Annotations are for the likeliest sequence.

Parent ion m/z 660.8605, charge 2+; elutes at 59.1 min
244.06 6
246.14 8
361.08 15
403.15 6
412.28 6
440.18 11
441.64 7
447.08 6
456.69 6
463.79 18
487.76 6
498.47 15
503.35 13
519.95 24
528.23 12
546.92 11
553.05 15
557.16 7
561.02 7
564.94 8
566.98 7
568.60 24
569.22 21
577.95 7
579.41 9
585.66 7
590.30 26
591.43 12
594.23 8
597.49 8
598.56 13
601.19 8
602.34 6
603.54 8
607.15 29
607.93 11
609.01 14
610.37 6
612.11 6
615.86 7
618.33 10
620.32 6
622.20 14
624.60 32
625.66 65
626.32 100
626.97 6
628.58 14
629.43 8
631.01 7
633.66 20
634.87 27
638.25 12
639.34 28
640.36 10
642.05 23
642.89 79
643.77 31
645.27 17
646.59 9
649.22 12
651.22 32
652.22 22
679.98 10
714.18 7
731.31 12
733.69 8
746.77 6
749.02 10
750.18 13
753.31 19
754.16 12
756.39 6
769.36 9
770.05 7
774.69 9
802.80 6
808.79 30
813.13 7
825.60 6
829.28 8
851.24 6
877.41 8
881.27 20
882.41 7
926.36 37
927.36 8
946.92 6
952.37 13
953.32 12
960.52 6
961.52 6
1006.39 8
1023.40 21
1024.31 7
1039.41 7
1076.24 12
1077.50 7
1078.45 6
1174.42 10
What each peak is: 246.14 (y2); 361.08 (y3); 503.35 (y5); 590.30 (y6); 753.31 (y7); 881.27 (y8); 952.37 (y9); 1023.40 (y10); 625.66 (y12^2); 440.18 (b5); 731.31 (b7); 960.52 (b10); 1174.42 (b12); 1006.39 (y10-NH3); 412.28 (a5); 591.43 (y6+i); 754.16 (y7+i); 882.41 (y8+i); 1024.31 (y10+i)
Interpretation: ALIAAQYSAADVK (high)
Elemental formula: C59H97N15O19 | Monoisotopic mass: 1319.7085 Da | Intensity explained: 21% | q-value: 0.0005 | Observed mass: 1319.706 Da

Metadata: Sample origin: Pieris rapae rapae. The sample: health: wild-caught adult male. Protease: trypsin. Measured on Orbitrap Fusion Lumos (CID). Fragment m/z values are accurate only to about 0.5.